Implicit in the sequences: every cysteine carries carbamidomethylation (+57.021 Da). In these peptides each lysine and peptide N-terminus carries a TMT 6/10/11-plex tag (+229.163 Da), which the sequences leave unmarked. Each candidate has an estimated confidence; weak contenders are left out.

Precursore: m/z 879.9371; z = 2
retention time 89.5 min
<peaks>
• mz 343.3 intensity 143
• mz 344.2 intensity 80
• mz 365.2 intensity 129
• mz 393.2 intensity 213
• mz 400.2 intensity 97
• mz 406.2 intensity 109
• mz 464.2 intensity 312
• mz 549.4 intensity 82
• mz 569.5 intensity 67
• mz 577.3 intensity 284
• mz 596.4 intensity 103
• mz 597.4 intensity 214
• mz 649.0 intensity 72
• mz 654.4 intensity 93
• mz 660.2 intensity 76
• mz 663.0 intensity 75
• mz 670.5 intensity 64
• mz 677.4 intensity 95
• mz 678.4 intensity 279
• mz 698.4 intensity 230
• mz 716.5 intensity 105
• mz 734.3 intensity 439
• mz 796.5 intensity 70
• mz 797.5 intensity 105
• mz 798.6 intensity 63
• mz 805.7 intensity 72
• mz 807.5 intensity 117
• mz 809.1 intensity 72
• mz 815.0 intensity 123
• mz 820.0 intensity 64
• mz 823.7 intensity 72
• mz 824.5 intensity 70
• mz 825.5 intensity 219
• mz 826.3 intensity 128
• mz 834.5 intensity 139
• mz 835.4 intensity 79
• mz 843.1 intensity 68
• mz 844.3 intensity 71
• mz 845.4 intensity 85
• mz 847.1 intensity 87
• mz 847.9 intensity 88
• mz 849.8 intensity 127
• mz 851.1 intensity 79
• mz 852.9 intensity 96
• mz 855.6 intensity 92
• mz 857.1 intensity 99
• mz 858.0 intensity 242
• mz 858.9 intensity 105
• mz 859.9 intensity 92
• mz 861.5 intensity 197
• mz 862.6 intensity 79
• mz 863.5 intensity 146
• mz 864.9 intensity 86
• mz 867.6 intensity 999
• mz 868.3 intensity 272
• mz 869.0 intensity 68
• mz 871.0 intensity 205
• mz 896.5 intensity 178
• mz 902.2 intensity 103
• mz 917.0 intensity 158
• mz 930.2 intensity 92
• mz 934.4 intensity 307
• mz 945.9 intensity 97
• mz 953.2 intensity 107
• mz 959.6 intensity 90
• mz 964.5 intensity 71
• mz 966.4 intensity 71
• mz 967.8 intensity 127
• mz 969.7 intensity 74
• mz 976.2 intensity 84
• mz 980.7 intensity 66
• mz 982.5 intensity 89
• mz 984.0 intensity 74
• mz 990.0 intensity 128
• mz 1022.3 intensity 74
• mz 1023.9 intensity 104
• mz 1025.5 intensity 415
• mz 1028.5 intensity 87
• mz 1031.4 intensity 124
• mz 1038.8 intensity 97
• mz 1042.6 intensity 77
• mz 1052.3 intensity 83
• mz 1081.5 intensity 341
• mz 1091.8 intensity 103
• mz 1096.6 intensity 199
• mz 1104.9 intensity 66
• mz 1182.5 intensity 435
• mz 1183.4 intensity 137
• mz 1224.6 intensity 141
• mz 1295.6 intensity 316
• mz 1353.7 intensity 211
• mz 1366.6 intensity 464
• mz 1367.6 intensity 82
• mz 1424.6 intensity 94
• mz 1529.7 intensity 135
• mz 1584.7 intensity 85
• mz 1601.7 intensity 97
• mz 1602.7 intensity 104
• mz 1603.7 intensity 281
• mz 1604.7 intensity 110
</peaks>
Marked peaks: 406.2 -> y3+ +ACR, 734.3 -> y6+ +AQE, 863.5 -> y7+ +E, 934.4 -> y8+ +A, 1081.5 -> y9+ +F, 1182.5 -> y10+ +T, 1295.6 -> y11+ +L, 1366.6 -> y12+ +A, 393.2 -> b1+ +Y, 464.2 -> b2+ +A, 577.3 -> b3+ +L, 678.4 -> b4+ +T, 825.5 -> b5+ +F, 896.5 -> b6+ +A, 1025.5 -> b7+ +E, 1096.6 -> b8+ +A, 1224.6 -> b9+ +Q, 1353.7 -> b10+ +E, 1424.6 -> b11+ +A, 1584.7 -> b12+ +C, 660.2 -> b4-H2O+, 807.5 -> b5-H2O+, 365.2 -> a1+, 549.4 -> a3+, 797.5 -> a5+, 871.0 -> precursor-H2O++, 826.3 -> b5+ M+1, 1183.4 -> y10+ M+1, 1367.6 -> y12+ M+1
Top candidate: YALTFAEAQEACR (prob. 0.99)
Modified residues: only the fixed ones; Elemental formula: C74[13C]4H120N19[15N]O24S; Calculated mass: 1757.8610 Da; Error: -0.7 ppm; Share of listed intensity explained: 43%; Backbone bonds with an ion: 12 of 12; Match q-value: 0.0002; Organism: Homo sapiens; Neutral mass: 1757.860 Da; Order not shown by the fragments: none

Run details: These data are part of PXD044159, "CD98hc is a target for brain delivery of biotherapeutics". The sample analysed here came from Homo sapiens. The digestion used trypsin. Fragment spectra were generated by CID and measured on Orbitrap Fusion. Fragment m/z values are accurate only to about 0.5.